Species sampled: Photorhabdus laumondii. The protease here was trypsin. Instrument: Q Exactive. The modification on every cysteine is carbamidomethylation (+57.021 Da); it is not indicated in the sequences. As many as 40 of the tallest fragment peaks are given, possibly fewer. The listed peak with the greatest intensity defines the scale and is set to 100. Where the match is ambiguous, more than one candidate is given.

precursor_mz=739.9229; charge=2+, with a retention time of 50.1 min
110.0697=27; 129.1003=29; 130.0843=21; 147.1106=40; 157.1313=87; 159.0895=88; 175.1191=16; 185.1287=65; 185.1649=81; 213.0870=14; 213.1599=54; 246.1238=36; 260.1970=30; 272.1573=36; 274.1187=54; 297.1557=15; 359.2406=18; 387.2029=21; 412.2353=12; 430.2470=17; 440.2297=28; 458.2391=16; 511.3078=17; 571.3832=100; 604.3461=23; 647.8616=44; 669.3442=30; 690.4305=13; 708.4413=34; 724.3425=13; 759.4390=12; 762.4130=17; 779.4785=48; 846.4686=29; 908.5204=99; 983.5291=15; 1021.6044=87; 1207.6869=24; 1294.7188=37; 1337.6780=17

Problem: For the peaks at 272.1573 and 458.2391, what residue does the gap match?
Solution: The observed gap, 186.0818, agrees with the residue mass of tryptophan (W), 186.0793.

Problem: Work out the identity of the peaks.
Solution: 147.1106 (y1+), 260.1970 (y2+), 571.3832 (y5+), 708.4413 (y6+), 779.4785 (y7+), 908.5204 (y8+), 1021.6044 (y9+), 511.3078 (y9++), 1207.6869 (y10+), 604.3461 (y10++), 1294.7188 (y11+), 647.8616 (y11++), 185.1287 (b2+), 272.1573 (b3+), 458.2391 (b4+), 129.1003 (y1-H2O+), 130.0843 (y1-NH3+), 690.4305 (y6-H2O+), 440.2297 (b4-H2O+), 157.1313 (a2+), 430.2470 (a4+), 246.1238 (int(SW-CO)), 274.1187 (int(SW)), 387.2029 (int(LSW)), 110.0697 (immonium H), 159.0895 (immonium W)

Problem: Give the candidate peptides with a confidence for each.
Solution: ALSWLEAHPTILK
ID confidence: 99%
Another precursor seems to contribute: VIAPDLWGHGNSEELPEQHSTLADLAR (4+), giving 175.1191 (y1+), 213.1599 (b2+), 359.2406 (y3+), 759.4390 (y7+), 846.4686 (y8+), 983.5291 (y9+), 1337.6780 (y12+)